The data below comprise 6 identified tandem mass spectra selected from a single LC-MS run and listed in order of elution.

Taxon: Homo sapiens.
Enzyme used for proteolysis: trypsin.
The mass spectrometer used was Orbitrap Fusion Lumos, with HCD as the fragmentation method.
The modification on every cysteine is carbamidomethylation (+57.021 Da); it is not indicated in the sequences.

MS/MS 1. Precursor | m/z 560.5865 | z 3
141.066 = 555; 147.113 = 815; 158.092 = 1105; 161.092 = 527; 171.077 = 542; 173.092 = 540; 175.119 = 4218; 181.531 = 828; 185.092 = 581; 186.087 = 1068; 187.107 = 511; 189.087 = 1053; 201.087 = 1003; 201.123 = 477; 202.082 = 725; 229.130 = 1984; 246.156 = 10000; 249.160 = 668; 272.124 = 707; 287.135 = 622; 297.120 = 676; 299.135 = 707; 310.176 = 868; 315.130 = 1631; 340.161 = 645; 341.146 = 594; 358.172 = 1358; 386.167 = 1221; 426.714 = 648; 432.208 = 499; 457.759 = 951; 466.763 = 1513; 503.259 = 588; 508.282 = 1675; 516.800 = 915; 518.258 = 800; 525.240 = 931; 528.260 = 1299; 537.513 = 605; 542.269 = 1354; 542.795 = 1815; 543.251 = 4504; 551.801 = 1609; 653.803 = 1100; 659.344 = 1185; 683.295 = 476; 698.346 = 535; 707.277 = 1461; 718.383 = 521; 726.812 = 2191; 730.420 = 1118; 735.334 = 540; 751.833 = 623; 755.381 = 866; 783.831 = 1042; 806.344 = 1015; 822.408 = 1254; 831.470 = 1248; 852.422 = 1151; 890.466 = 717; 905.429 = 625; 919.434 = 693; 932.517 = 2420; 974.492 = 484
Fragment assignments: y1 = 175.12; y8 = 852.42; y8 2+ = 426.71; y13 2+ = 683.30; y14 2+ = 726.81; y15 2+ = 783.83; y1-NH3 = 158.09; y5-H2O = 503.26; y15-CH4SO 2+ = 751.83
Assignment: INSM[Oxidation]GGDHPSFTSGTR
Confidence: high
Calculated monoisotopic mass: 1678.7369 Da
Cleavages seen: 5 of 15
Precursor neutral mass: 1678.738 Da
Looks chimeric with: STTTGHLIYK (2+, m/z 560.80): y1 = 147.11; b2 = 189.09; y2 = 310.18; b7 = 698.35; y6 = 730.42; y7 = 831.47; y8 = 932.52; b9 = 974.49

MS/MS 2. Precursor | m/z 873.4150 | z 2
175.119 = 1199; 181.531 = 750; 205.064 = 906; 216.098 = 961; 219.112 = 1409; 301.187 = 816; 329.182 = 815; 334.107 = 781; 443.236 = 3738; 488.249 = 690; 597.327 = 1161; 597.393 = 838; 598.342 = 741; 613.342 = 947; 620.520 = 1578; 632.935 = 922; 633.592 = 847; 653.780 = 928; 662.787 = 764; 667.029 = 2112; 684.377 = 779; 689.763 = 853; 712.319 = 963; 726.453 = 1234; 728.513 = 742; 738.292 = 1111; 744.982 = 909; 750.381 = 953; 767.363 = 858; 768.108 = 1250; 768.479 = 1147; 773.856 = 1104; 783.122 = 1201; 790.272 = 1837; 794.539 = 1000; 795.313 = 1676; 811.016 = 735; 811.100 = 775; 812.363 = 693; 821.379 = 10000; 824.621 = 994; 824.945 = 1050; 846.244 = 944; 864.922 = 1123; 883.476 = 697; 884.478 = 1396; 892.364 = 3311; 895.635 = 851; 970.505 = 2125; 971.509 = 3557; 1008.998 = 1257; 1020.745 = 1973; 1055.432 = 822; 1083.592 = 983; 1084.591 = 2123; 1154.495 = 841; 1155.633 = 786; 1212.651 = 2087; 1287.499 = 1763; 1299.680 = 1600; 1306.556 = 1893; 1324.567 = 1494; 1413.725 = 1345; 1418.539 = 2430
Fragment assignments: y1 = 175.12; y5 = 443.24; y7 = 613.34; y8 = 684.38; y10 = 883.48; y11 = 970.51; y12 = 1083.59; b2 = 205.06; b3 = 334.11; y14-H2O 2+ = 597.33
Assignment: M[Oxidation]GENSGALSAQAAVGPGGR
Confidence: high
Calculated monoisotopic mass: 1744.8162 Da
Cleavages seen: 9 of 18
Precursor neutral mass: 1744.815 Da

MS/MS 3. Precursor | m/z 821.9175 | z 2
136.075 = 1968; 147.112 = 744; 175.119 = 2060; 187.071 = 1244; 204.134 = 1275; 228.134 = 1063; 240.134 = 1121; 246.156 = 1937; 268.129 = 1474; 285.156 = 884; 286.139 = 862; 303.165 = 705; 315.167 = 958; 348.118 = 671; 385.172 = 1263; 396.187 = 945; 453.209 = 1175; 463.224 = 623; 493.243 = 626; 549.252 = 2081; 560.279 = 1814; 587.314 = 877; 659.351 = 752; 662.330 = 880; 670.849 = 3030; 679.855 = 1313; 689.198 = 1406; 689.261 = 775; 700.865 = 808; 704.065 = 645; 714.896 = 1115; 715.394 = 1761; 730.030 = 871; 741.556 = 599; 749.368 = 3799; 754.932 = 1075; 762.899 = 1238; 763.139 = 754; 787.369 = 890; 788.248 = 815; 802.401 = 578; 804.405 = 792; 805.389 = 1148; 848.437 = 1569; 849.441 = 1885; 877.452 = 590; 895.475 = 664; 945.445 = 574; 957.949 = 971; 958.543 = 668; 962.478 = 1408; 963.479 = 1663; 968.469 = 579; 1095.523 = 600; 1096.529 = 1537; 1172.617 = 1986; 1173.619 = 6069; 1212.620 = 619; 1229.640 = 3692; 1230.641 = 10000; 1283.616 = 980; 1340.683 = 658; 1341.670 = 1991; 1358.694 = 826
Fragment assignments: y1 = 147.11; y2 = 204.13; y5 = 549.25; y6 = 662.33; y7 = 749.37; y8 = 848.44; y9 = 962.48; y11 = 1172.62; y12 = 1229.64; b2 = 187.07; b3 = 286.14; y3-H2O = 315.17; y9-NH3 = 945.45; y12-NH3 = 1212.62; y13-NH3 = 1340.68; b3-H2O = 268.13; b4-H2O = 396.19; b5-H2O = 453.21; b10-H2O = 963.48; internal GVQ = 285.16
Assignment: EGVQGPLNVSLSEEGK
Confidence: very high
Calculated monoisotopic mass: 1641.8210 Da
Cleavages seen: 11 of 15
Precursor neutral mass: 1641.820 Da

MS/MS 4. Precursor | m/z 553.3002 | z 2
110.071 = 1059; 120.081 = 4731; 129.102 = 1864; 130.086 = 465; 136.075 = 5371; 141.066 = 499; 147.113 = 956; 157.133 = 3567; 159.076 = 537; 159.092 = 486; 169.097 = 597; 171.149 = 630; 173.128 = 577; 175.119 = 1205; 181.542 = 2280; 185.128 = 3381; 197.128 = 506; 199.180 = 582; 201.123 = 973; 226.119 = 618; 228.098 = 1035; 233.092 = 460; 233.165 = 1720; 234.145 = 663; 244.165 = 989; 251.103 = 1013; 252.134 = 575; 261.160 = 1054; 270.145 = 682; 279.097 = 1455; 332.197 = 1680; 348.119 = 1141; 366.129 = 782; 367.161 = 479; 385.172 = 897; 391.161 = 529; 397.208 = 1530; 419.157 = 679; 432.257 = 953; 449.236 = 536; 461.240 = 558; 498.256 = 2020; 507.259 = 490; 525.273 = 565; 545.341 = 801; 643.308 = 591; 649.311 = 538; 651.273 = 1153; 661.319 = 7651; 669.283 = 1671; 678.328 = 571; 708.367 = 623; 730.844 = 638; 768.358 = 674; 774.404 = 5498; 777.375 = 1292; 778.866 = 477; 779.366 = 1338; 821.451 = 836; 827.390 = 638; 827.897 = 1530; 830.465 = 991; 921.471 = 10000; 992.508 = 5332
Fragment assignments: y1 = 147.11; y2 = 234.15; y3 = 397.21; y4 = 498.26; y5 = 661.32; y6 = 774.40; y7 = 921.47; y7 2+ = 461.24; y8 = 992.51; b2 = 185.13; b3 = 332.20; y1-H2O = 129.10; y1-NH3 = 130.09; y5-H2O = 643.31; a2 = 157.13; internal YS-H2O = 233.09; internal FL-CO = 233.17; internal YS = 251.10; internal FL = 261.16; internal FLYT = 525.27; Imm-F = 120.08; Imm-Y = 136.08
Assignment: LAFLYTYSK
Confidence: very high
Calculated monoisotopic mass: 1104.5855 Da
Cleavages seen: 8 of 8
Precursor neutral mass: 1104.586 Da

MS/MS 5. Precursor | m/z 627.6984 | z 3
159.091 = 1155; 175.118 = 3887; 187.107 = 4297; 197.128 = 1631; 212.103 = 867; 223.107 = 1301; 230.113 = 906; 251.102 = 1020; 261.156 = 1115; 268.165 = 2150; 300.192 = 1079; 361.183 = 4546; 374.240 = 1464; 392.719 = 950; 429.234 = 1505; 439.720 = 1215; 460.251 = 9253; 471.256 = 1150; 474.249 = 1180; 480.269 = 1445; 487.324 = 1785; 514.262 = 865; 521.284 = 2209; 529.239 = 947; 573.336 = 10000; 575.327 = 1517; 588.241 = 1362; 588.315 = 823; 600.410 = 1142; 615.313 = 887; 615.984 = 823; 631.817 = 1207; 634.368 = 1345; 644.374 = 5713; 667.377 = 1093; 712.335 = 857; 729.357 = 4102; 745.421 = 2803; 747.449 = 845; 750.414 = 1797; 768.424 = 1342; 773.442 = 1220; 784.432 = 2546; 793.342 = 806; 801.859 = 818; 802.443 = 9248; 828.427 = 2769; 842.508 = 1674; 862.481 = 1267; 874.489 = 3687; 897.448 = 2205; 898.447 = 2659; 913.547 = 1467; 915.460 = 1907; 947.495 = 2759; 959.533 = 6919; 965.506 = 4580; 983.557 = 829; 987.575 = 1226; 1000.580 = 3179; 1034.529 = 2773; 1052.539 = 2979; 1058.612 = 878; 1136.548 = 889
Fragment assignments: y2 = 261.16; y3 = 374.24; y4 = 487.32; y5 = 600.41; y7 = 842.51; y8 = 913.55; y9 = 1000.58; b5 = 471.26; b7 = 667.38; b8 = 768.42; y9-NH3 = 983.56; b8-H2O = 750.41
Assignment: LGAQTPVTISANQIILNK
Confidence: high
Calculated monoisotopic mass: 1880.0731 Da
Cleavages seen: 10 of 17
Precursor neutral mass: 1880.073 Da

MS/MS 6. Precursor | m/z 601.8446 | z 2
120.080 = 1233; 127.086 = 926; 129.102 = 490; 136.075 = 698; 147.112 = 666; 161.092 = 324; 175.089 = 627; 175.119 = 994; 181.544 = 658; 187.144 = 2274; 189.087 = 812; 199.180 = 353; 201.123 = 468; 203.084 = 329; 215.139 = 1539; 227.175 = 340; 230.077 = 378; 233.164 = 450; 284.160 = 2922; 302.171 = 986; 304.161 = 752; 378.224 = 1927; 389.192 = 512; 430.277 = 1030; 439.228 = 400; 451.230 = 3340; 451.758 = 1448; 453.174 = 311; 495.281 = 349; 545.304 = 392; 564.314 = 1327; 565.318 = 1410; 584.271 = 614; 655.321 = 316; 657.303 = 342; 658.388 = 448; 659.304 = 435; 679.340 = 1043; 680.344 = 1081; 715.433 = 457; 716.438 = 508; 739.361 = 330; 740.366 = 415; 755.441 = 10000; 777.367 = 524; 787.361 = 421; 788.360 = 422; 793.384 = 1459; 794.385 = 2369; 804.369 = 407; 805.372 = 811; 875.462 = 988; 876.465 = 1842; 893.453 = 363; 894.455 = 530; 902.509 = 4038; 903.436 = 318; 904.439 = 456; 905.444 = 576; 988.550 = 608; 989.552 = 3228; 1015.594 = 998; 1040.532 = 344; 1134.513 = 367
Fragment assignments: y1 = 147.11; y6 = 715.43; y7 = 875.46; y8 = 988.55; b2 = 215.14; y1-H2O = 129.10; a2 = 187.14
Assignment: TLLCNLVEIK
Confidence: high
Calculated monoisotopic mass: 1201.6740 Da
Cleavages seen: 4 of 9
Precursor neutral mass: 1201.675 Da